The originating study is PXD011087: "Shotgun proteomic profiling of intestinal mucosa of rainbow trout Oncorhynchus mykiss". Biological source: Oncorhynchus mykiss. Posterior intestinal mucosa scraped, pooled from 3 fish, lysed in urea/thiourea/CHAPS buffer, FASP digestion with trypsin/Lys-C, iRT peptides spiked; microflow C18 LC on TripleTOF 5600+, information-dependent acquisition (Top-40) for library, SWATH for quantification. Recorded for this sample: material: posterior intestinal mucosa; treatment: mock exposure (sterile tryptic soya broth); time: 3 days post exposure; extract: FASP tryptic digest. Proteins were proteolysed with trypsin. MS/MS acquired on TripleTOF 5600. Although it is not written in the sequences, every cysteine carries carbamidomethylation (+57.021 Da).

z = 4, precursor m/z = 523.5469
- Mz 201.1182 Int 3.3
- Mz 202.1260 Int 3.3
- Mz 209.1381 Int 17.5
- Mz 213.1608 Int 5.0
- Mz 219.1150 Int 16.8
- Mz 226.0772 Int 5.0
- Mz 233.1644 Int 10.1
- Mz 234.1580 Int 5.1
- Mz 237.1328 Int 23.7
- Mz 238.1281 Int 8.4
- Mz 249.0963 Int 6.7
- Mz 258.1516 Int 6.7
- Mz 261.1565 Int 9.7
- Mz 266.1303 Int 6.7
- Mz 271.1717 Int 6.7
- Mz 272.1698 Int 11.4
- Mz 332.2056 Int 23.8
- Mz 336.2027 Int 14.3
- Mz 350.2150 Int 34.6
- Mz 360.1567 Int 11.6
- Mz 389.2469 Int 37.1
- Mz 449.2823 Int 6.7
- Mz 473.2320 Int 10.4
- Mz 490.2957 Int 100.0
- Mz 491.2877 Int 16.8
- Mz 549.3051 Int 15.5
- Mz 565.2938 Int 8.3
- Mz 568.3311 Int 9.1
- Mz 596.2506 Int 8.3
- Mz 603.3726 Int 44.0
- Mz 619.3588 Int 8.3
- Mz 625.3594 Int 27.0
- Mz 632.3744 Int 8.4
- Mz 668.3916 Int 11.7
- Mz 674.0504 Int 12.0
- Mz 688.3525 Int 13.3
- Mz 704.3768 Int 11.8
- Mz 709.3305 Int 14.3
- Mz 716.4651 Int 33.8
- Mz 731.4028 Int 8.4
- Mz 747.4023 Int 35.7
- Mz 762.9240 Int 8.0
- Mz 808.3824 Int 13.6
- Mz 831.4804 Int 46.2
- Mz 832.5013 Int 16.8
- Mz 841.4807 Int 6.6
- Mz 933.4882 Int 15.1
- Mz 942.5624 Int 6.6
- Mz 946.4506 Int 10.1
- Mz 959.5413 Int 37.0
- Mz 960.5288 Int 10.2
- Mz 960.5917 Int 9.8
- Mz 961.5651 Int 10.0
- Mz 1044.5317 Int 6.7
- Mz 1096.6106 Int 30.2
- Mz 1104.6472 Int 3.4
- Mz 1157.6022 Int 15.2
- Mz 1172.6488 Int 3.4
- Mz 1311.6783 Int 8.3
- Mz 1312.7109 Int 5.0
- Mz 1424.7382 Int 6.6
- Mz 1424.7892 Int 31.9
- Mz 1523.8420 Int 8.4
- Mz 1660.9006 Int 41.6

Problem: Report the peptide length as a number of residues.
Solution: Residue count: 18.

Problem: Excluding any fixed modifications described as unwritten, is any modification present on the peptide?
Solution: No, nothing to report.

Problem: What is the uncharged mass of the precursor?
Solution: 2090.158 Da, the result of (m/z minus 1.00728) times 4.

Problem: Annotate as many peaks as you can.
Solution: {"y_3+": 389.2469, "y_4+": 490.2957, "y_5+": 603.3726, "y_6+": 716.4651, "y_7+": 831.4804, "y_8+": 959.5413, "y_9+": 1096.6106, "y_11+": 1311.6783, "y_12+": 1424.7892, "y_13+": 1523.8420, "y_14+": 1660.9006, "y_17+++": 674.0504, "b_2+": 219.1150, "b_5+": 568.3311, "b_12++": 688.3525, "y_2-NH3+": 271.1717, "y_6-NH3++": 350.2150, "y_12-NH3++": 704.3768, "VH-CO internal": 209.1381, "FL-CO internal": 233.1644, "VH internal": 237.1328, "FL internal": 261.1565, "VHV internal": 336.2027, "LVHV internal": 449.2823}

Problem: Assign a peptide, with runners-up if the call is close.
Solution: AFLVHVLSQHQDLLTTIR
Estimated confidence: 99%

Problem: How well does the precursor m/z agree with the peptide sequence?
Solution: With a calculated m/z of 523.5482, the error comes to -2.5 ppm.

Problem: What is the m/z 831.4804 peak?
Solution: The peak at m/z 831.4804 is the ion y_7+, which here means the last 7 residues (DLLTTIR), charge 1+.

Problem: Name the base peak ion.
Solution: m/z 490.2957 corresponds to y_4+, i.e. the last 4 residues (TTIR), charge 1+.

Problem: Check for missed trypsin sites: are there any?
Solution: None were missed.